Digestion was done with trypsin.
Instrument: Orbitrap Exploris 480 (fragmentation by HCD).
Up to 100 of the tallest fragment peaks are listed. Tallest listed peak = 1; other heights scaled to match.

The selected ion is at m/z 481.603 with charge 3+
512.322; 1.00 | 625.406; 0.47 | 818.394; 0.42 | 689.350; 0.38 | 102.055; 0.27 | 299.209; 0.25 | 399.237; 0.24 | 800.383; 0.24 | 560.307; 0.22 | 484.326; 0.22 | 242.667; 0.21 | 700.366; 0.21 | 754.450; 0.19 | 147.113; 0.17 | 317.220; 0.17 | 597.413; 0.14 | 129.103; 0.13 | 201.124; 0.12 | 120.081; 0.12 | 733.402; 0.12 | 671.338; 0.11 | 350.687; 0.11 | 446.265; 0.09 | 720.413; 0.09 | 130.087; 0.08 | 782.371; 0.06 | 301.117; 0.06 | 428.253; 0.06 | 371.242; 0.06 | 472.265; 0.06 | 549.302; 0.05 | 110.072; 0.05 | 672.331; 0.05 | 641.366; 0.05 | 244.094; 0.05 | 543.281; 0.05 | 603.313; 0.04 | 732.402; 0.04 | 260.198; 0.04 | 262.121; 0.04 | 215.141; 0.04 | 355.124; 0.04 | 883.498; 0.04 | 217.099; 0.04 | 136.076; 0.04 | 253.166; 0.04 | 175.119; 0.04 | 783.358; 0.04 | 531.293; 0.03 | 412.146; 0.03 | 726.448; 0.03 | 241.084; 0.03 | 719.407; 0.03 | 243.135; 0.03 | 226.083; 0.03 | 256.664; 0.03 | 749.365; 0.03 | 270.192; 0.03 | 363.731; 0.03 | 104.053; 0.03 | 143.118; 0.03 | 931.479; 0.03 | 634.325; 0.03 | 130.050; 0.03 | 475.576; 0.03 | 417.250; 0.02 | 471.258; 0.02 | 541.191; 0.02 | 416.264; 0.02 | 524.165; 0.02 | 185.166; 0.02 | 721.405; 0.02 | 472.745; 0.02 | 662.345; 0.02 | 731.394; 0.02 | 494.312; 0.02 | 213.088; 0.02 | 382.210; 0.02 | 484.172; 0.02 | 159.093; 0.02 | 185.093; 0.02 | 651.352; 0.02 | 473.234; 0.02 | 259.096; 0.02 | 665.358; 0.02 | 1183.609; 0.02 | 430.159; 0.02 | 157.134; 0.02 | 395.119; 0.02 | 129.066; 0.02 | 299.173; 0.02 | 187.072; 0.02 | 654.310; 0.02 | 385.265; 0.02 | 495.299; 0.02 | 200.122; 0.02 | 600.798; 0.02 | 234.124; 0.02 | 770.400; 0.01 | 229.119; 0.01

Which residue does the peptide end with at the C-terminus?
That is lysine (K).

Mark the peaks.
147.11 → y(1)+ +K
260.20 → y(2)+ +I
317.22 → y(3)+ +G
446.27 → y(4)+ +E
560.31 → y(5)+ +N
689.35 → y(6)+ +E
818.39 → y(7)+ +E
931.48 → y(8)+ +L
665.36 → y(11)++ +REL
270.19 → b(2)+ +LR
399.24 → b(3)+ +E
200.12 → b(3)++
512.32 → b(4)+ +L
256.66 → b(4)++
625.41 → b(5)+ +L
754.45 → b(6)+ +E
883.50 → b(7)+ +E
1183.61 → b(10)+ +NEG
129.10 → y(1)-H2O+
130.09 → y(1)-NH3+
299.21 → y(3)-H2O+
428.25 → y(4)-H2O+
543.28 → y(5)-NH3+
671.34 → y(6)-H2O+
800.38 → y(7)-H2O+
253.17 → b(2)-NH3+
382.21 → b(3)-NH3+
494.31 → b(4)-H2O+
495.30 → b(4)-NH3+
371.24 → a(3)+
484.33 → a(4)+
597.41 → a(5)+
187.07 → int. EG
215.14 → int. EL-CO
226.08 → int. EN-H2O
241.08 → int. EE-H2O
243.14 → int. EL
244.09 → int. EN
259.10 → int. EE
301.12 → int. NEG
430.16 → int. ENEG
102.06 → E immonium

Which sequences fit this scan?
LRELLEENEGIK [very high]

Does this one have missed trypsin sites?
1, on the C-terminal side of R2.

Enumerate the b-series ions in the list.
b2, b3, b4, b5, b6, b7 and b10.